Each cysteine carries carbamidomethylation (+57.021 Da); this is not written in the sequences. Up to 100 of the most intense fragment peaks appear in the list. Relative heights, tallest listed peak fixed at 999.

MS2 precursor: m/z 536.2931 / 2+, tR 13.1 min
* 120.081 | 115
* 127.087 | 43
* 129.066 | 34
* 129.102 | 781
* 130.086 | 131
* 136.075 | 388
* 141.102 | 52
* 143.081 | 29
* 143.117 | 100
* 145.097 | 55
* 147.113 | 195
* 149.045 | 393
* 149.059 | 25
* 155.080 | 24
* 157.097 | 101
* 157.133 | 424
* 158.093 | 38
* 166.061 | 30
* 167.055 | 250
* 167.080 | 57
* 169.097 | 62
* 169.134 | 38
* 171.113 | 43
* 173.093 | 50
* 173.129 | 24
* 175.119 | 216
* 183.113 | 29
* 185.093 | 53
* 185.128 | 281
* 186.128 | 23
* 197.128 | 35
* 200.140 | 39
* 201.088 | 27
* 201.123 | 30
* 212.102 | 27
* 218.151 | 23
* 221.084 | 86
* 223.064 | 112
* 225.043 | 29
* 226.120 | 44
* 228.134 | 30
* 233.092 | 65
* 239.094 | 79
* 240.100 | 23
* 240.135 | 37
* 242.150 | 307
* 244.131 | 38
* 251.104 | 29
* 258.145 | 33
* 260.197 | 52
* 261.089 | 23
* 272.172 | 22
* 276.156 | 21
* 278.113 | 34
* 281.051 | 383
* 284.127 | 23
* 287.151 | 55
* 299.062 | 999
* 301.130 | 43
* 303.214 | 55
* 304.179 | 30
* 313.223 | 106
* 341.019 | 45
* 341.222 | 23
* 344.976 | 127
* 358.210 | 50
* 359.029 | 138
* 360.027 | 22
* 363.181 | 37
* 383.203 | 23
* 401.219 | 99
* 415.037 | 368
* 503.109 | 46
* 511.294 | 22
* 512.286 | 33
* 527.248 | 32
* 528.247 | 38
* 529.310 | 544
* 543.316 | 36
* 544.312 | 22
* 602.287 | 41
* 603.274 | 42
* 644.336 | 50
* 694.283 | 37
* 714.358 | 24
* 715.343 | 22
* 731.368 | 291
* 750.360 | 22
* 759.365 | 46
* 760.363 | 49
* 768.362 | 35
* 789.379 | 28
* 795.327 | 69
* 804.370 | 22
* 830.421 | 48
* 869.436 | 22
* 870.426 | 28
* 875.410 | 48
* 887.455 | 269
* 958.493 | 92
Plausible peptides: {"LAGVSDPERK": "99%"}
Modifications: none | Elemental formula: C45H78N14O16 | Explained intensity: 38% | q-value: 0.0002 | Order taken from the database: P7-E8
Peaks accounted for: 129.102 is y(1)-H2O, 130.086 is y(1)-NH3, 147.113 is y(1), 157.133 is a(2), 185.128 is b(2), 226.120 is internal GVS-H2O, 228.134 is internal AGV, 242.150 is b(3), 244.131 is internal GVS, 303.214 is y(2), 313.223 is a(4), 341.222 is b(4), 383.203 is internal PER, 511.294 is y(4)-H2O, 512.286 is y(4)-NH3, 529.310 is y(4), 644.336 is y(5), 731.368 is y(6), 870.426 is y(8)-NH3, 887.455 is y(8), 958.493 is y(9)

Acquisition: enzyme=trypsin. MS instrument: Q Exactive HF | fragmentation: HCD.